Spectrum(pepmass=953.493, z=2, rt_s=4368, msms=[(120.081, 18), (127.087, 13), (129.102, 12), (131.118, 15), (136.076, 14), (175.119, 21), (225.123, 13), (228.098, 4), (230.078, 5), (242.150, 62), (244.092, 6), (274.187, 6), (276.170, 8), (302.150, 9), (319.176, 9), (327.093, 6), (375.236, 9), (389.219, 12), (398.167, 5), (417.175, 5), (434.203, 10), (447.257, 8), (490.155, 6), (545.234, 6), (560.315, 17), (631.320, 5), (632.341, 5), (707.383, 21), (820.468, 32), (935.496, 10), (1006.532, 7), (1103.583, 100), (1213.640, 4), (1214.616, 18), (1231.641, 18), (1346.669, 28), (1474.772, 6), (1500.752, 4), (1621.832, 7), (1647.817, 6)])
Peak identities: y1 175.119; y2 274.187; y3 375.236; y6 707.383; y7 820.468; y8 935.496; y9 1006.532; y10 1103.583; y11 1231.641; b2 242.150; b3 389.219; b4 560.315; b11 1346.669; y11-H2O 1213.640; y11-NH3 1214.616; y13-NH3 1500.752; y14-NH3 1647.817; b2-NH3 225.123; int(DQ) 244.092; int(FK(+43.01)) 319.176; int(FK(+43.01)D) 434.203; imm(F) 120.081
Top candidate: IQFK(+43.01)DQPADIFGQTVR, 90%
Formula: C85H132N24O26
Source protein: Glucose-6-phosphate 1-dehydrogenase (PTSG_02253, F2U1N2)
Residues: 285-300
Species: Salpingoeca rosetta

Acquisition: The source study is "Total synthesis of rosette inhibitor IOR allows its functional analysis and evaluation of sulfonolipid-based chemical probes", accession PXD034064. Cleaved with trypsin.